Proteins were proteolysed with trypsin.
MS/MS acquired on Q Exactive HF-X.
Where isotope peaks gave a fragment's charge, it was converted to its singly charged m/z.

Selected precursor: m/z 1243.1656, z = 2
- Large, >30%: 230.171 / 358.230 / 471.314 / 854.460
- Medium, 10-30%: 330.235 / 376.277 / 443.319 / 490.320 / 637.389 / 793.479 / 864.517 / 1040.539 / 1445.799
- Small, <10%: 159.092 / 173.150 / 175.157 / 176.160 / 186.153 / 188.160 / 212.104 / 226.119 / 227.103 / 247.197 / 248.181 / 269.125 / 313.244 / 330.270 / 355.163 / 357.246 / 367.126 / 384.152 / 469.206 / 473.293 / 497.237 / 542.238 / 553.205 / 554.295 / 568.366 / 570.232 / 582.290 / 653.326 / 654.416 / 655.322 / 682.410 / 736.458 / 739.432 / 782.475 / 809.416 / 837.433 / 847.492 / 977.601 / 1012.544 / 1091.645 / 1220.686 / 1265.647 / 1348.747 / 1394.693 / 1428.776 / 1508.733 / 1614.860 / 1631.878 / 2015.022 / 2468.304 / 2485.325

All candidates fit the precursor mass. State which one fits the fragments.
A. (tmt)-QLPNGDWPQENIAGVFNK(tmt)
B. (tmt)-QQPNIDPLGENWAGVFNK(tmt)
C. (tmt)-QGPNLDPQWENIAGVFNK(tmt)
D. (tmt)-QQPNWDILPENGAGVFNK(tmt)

It's A: (tmt)-QLPNGDWPQENIAGVFNK(tmt). Counting the matched b and y ions gives 23 for A, 7 for B, 16 for C and 7 for D.

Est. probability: 0.99
Peak identities: 159.092 -> immonium W, 212.104 -> internal PN, 226.119 -> internal PQ, 230.171 -> tag ion, 269.125 -> internal PNG, 330.235 -> a1, 355.163 -> internal PQE, 358.230 -> b1, 376.277 -> y1, 384.152 -> internal PNGD, 443.319 -> a2, 469.206 -> internal PQEN, 471.314 -> b2, 473.293 -> y2-NH3, 490.320 -> y2, 568.366 -> b3, 570.232 -> internal PNGDW, 582.290 -> internal PQENI, 637.389 -> y3, 653.326 -> internal PQENIA, 654.416 -> a4, 682.410 -> b4, 736.458 -> y4, 739.432 -> b5, 793.479 -> y5, 837.433 -> b6-NH3, 847.492 -> y6-NH3, 854.460 -> b6, 864.517 -> y6, 977.601 -> y7, 1012.544 -> a7, 1040.539 -> b7, 1091.645 -> y8, 1220.686 -> y9, 1265.647 -> b9, 1348.747 -> y10, 1394.693 -> b10, 1428.776 -> y11-NH3, 1445.799 -> y11, 1508.733 -> b11, 1614.860 -> y12-NH3, 1631.878 -> y12, 2015.022 -> y16, 2485.325 -> parent